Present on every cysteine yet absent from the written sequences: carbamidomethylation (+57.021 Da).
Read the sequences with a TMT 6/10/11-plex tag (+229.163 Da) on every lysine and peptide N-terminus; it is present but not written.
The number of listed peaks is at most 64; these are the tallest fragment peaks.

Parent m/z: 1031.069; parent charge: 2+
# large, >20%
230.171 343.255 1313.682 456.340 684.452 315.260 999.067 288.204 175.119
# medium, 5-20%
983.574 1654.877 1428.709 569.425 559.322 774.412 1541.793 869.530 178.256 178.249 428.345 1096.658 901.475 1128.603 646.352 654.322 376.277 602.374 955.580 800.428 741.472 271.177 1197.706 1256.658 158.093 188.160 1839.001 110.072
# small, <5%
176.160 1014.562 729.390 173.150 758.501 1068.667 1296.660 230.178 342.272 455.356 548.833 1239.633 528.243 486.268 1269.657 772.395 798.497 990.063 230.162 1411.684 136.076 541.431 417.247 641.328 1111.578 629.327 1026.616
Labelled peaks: 175.12 y1 +R, 288.20 y2 +L, 417.25 y3 +E, 559.32 y5 +AA, 646.35 y6 +S, 343.26 b1 +I, 456.34 b2 +I, 569.43 b3 +I, 684.45 b4 +D, 741.47 b5 +G, 869.53 b6 +Q, 983.57 b7 +N, 1096.66 b8 +L, 1197.71 b9 +T, 158.09 y1-NH3, 271.18 y2-NH3, 629.33 y6-NH3, 729.39 y7-CH4SO, 800.43 y8-CH4SO, 901.48 y9-CH4SO, 1014.56 y10-CH4SO, 1128.60 y11-CH4SO, 1256.66 y12-CH4SO, 1313.68 y13-CH4SO, 1428.71 y14-CH4SO, 1541.79 y15-CH4SO, 1654.88 y16-CH4SO, 315.26 a1, 428.35 a2, 541.43 a3, 955.58 a7, 1068.67 a8, 999.07 prec-CH4SO(2+), 230.17 cleaved tag
Peptide: IIIDGQNLTAM[Oxidation]SAAELR - high
Mods: oxidation on M11
Formula: C85[13C]4H154N23[15N]O29S
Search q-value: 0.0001
Protein's organism: Desulfitobacterium hafniense
Measured neutral mass: 2060.123 Da
Order taken from the database: A10-M11

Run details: The sample was sourced from Desulfitobacterium hafniense DCB-2. Proteolysis was carried out with trypsin. Spectra from Orbitrap Fusion Lumos, fragmentation method HCD.